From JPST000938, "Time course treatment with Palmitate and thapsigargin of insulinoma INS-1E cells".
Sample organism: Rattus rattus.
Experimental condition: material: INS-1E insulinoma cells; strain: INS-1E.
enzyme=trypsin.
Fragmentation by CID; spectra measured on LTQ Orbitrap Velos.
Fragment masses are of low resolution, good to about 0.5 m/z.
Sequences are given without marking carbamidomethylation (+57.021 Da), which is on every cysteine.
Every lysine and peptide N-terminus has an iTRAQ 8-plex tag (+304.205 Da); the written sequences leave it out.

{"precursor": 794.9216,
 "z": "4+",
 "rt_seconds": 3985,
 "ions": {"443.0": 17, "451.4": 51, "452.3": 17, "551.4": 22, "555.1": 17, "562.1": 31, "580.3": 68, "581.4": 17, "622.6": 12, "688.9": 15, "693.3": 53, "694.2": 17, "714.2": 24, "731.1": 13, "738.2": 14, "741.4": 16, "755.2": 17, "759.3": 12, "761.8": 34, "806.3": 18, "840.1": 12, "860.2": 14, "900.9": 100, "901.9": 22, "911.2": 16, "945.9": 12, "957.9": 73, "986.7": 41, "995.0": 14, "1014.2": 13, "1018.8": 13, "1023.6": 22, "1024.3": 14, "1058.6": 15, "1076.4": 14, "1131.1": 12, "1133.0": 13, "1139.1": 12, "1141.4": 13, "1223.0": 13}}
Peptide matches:
* M[Oxidation]VYSTCSLNPVEDEAVIAALLEK | 99%
Modifications: oxidation on M1
Molecular formula: C125[13C]14H230N32[15N]2O45S2
Monoisotopic mass: 3175.6606 Da
Precursor mass error: -1.0 ppm
Backbone bonds with an ion: 9 of 22
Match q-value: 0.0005
Source protein: tRNA (cytosine(34)-C(5))-methyltransferase (Nsun2, D4A3S8)
Location: 341-363
Observed mass: 3175.657 Da
Stretches of unproven order: M1-V2, S4-L8, P10-E12, D13-A19
Labelled peaks: 451.4 y1, 580.3 y2, 693.3 y3, 806.3 y4, 738.2 y11^2, 900.9 y14^2, 957.9 y15^2, 551.4 b2, 714.2 b3, 1058.6 b16^2 or y17^2, 581.4 y2 M+1, 694.2 y3 M+1